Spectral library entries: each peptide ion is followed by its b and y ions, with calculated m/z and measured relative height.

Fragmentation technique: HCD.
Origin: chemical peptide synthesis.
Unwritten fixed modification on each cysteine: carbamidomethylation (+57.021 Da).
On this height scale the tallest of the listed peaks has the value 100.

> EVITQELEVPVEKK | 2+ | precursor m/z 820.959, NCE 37
147.113: I = 6 = y1
229.118: I = 47 = b2
275.208: I = 17 = y2
342.202: I = 8 = b3
404.250: I = 11 = y3
443.250: I = 4 = b4
503.319: I = 3 = y4
571.309: I = 3 = b5
600.372: I = 100 = y5
650.361: I = 2 = y11^2+
699.440: I = 19 = y6
813.435: I = 2 = b7
828.483: I = 12 = y7
941.567: I = 17 = y8
1070.609: I = 15 = y9
1198.668: I = 6 = y10
1299.715: I = 11 = y11
1412.800: I = 1 = y12

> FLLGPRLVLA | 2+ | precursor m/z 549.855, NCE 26
203.139: I = 27 = y2
261.160: I = 55 = b2
374.244: I = 6 = b3
399.255: I = 2 = b7^2+
419.779: I = 10 = y8^2+
431.265: I = 2 = b4
448.789: I = 11 = b8^2+
505.331: I = 2 = b9^2+
668.445: I = 21 = y6
725.467: I = 56 = y7
797.503: I = 5 = b7
838.551: I = 100 = y8
896.572: I = 47 = b8
951.635: I = 6 = y9
1009.656: I = 6 = b9

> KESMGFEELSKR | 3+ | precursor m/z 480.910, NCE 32
173.092: I = 3 = b3^2+
175.119: I = 45 = y1
195.627: I = 6 = y3^2+
252.169: I = 18 = y4^2+
258.145: I = 9 = b2
303.214: I = 17 = y2
316.690: I = 12 = y5^2+
345.177: I = 4 = b3
381.211: I = 8 = y6^2+
390.246: I = 100 = y3
454.745: I = 7 = y7^2+
469.700: I = 1 = b8^2+
476.217: I = 4 = b4
483.256: I = 27 = y8^2+
503.330: I = 85 = y4
533.239: I = 36 = b5
548.776: I = 18 = y9^2+
592.292: I = 31 = y10^2+
632.373: I = 78 = y5
656.814: I = 24 = y11^2+
680.307: I = 33 = b6
761.415: I = 52 = y6
809.350: I = 18 = b7
908.484: I = 9 = y7
938.392: I = 14 = b8
965.505: I = 33 = y8
1051.476: I = 1 = b9
1096.546: I = 4 = y9